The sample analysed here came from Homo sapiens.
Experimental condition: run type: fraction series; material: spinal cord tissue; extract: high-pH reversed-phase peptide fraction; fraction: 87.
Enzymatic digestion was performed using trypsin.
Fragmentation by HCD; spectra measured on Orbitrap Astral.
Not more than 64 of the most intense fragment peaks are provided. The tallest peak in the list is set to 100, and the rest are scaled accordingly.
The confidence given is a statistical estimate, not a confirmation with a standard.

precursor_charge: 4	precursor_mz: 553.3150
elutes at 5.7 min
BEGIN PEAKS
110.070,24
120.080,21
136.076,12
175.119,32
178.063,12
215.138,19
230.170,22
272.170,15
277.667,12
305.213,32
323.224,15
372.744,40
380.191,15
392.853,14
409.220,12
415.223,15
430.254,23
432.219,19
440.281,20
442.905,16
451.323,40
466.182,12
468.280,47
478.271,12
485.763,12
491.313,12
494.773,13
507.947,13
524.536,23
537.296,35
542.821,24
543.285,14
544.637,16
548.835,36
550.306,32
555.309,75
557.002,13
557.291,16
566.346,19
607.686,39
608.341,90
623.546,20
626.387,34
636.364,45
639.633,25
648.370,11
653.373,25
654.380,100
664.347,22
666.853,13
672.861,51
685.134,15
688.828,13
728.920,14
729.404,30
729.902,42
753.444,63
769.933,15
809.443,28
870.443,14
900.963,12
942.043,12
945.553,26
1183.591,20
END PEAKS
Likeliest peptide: [+304.2071]-YSVVLELNEDHRK[+304.2071] (confident)
Molecular formula: C86[13C]14H162N22[15N]4O29
Calculated mass: 2209.2352 Da
Cleavages seen: 10 of 12
From protein: La-related protein 6 (LARP6, Q9BRS8)
Residues: 154-166
Neutral mass: 2209.231 Da
Order taken from the database: L7-N8, H11-R12
Ions assigned:
y1 451.323
y3++ 372.744
y4++ 430.254
y5++ 494.773
y7++ 608.341
y8++ 672.861
y9++ 729.404
b1 468.280
b2 555.309
b3 654.380
b4 753.444
y6-NH3++ 543.285
y8-NH3++ 664.347
y10-H2O++ 769.933
b2-H2O 537.296
b3-H2O 636.364
a1 440.281
a3 626.387
immonium H 110.070
immonium Y 136.076
whole tag 305.213
y9++ isotope 729.902